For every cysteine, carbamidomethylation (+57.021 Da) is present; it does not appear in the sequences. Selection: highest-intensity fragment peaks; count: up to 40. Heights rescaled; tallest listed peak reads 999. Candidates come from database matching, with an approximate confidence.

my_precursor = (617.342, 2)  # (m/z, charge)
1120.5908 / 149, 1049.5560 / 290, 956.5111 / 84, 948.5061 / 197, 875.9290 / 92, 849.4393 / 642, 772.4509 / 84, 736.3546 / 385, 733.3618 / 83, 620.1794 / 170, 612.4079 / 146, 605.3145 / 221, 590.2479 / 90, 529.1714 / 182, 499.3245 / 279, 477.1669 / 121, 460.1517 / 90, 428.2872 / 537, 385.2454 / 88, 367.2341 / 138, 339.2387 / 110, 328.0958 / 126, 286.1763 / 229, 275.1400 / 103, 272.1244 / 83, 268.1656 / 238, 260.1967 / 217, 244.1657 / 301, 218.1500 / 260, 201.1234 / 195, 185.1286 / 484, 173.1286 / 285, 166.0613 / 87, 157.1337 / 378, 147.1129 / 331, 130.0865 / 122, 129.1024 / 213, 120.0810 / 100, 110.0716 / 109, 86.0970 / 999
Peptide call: IATVLMTEDIK
Est. probability: 99%
Mods: none | Matched intensity: 66% | Bonds covered: 8 of 10 | Organism: Homo sapiens | Measured neutral mass: 1232.669 Da | Order taken from the database: T7-D9
Labelled peaks:
- L/I immonium, 86.10
- y1-H2O, 129.10
- y1-NH3, 130.09
- y1, 147.11
- a2, 157.13
- internal TV-CO, 173.13
- b2, 185.13
- internal TV, 201.12
- y2, 260.20
- b3-H2O, 268.17
- b3, 286.18
- b4-H2O, 367.23
- b4, 385.25
- internal MTED, 477.17
- y5, 605.31
- y6, 736.35
- y7, 849.44
- y8, 948.51
- y9, 1049.56
- y10, 1120.59

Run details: Source species: Homo sapiens. Recorded for this sample: run type: fraction series; strain: Hep3B; material: cells; health: hepatocellular carcinoma; method: Q Exactive, data-dependent LC-MS/MS; fraction: fraction 6. Dissociation method: HCD.